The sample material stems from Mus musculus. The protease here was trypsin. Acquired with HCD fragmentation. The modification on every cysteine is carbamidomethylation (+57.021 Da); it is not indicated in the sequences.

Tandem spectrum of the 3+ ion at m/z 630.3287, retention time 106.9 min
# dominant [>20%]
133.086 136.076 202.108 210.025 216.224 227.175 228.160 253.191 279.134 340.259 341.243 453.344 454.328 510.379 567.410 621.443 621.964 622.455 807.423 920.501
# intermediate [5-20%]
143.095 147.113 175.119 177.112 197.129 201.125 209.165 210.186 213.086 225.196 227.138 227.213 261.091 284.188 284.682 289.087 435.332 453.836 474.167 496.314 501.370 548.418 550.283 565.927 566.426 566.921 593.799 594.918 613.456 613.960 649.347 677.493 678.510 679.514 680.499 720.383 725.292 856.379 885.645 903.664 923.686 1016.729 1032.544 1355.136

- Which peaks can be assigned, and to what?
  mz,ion
175.119,y1 +R
550.283,y4 +MML
649.347,y5 +V
720.383,y6 +A
807.423,y7 +S
920.501,y8 +L
289.087,b2 +(+26)-DM(ox)
474.167,b4 +AN
856.379,b8
725.292,b7-H2O
261.091,a2

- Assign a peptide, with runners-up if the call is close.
  (+26)-DM(ox)ANPTALLLSAVMMLR
Posterior probability: 0.90

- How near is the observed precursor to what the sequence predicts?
  The calculated m/z equals 630.3280; accordingly, the error equals +1.2 ppm.